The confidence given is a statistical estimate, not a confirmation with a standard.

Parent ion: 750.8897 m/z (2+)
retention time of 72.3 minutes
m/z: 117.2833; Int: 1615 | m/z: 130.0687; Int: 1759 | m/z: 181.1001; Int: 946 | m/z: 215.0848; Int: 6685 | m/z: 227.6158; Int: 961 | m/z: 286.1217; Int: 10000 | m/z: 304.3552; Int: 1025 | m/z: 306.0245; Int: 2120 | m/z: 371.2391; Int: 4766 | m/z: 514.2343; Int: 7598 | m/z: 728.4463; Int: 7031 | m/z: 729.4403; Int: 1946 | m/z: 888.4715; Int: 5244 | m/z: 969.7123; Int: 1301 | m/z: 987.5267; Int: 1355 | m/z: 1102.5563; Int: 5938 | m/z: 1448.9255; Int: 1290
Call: [Delta:H(2)C(2)]-MGALDVC[Carbamidomethyl]PFIPVR (fairly high, 90%)
Calculated monoisotopic mass: 1499.7629 Da
Mass error: +1.3 ppm
Intensity explained: 82%
Cleavages seen: 7 of 12
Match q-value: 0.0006
Neutral mass: 1499.765 Da
Order not shown by the fragments: M1-G2, P8-I10, P11-R13
Assignments:
a1+: 130.0687
b2+: 215.0848
b3+: 286.1217
y3+: 371.2391
b5+: 514.2343
y6+: 728.4463
y7+: 888.4715
y8+: 987.5267
y9+: 1102.5563

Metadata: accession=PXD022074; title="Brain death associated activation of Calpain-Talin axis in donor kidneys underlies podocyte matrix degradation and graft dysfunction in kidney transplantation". The sample under study is from Homo sapiens. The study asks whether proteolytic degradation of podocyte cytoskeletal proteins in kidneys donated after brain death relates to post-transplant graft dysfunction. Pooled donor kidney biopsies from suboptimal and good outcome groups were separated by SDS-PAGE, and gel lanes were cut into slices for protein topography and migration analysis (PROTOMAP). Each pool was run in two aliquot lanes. Sample conditions: run type: fraction series; material: kidney cortex biopsy, pooled; fraction: gel slice 12. The protease here was trypsin. The mass spectrometer was Q Exactive HF.